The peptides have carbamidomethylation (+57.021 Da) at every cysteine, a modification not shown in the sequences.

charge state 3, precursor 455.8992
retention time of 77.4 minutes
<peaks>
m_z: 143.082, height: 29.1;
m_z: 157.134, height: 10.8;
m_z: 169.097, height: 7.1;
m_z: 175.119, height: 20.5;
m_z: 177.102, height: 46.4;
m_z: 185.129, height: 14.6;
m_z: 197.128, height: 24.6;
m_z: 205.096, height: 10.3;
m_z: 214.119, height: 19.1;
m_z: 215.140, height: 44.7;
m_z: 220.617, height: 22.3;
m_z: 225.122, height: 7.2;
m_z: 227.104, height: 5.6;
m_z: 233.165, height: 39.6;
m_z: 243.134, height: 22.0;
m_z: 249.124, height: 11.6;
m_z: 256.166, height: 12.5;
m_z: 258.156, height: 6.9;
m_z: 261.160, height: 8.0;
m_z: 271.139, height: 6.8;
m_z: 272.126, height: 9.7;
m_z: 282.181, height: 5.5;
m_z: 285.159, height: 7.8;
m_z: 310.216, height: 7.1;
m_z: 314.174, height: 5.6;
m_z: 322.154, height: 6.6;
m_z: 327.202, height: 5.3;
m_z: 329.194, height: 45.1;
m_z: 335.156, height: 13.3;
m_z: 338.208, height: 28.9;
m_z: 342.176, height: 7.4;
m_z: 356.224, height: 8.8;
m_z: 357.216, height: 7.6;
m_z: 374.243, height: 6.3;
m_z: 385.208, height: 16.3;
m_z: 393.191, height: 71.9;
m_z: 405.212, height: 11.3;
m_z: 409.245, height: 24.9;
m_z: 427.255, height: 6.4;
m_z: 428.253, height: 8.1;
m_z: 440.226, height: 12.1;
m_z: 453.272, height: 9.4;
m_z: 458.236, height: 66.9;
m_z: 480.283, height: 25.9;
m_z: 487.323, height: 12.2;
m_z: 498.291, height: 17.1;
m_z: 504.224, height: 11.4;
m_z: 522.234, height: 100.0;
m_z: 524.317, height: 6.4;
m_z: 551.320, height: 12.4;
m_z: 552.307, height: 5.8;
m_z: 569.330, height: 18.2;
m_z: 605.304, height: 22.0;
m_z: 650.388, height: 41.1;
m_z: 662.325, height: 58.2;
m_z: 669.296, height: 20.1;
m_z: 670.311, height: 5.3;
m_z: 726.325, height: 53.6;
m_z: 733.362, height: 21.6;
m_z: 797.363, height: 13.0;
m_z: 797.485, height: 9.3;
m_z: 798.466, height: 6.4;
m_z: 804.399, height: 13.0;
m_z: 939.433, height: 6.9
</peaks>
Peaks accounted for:
143.08 AA internal
157.13 IA-CO internal
175.12 y1
177.10 GF-CO internal
185.13 IA internal
205.10 GF internal
214.12 AAA internal
215.14 a2
225.12 b2-H2O
243.13 b2
256.17 IAA internal
258.16 y2-CH4SO
271.14 AAAG internal
322.15 y2
327.20 IAAA internal
329.19 y3-CH4SO
335.16 y5 2+
338.21 b3-H2O
393.19 y3
409.25 b4-H2O
427.26 b4
458.24 y4-CH4SO
480.28 b5-H2O
498.29 b5
504.22 y4-H2O
522.23 y4
551.32 b6-H2O
569.33 b6
605.30 y5-CH4SO
662.33 y6-CH4SO
669.30 y5
726.33 y6
733.36 y7-CH4SO
797.36 y7
804.40 y8-CH4SO
939.43 y9
Proposed sequence: ELIAAAAGFEAM(ox)R
Estimated probability: 0.99
Mods: oxidation on M12
Monoisotopic mass: 1364.6758 Da
Intensity explained: 74%
Precursor neutral mass: 1364.676 Da
Order not fixed by the main ion series: E1-L2, I3-A4

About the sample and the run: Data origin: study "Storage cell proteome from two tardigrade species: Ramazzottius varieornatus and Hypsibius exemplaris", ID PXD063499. Species listed for the study: Ramazzottius varieornatus and Hypsibius exemplaris. Recorded for this sample: material: storage cells; treatment: starved 48 h. The proteins underwent trypsin digestion. Acquisition: HCD on Orbitrap Exploris 480.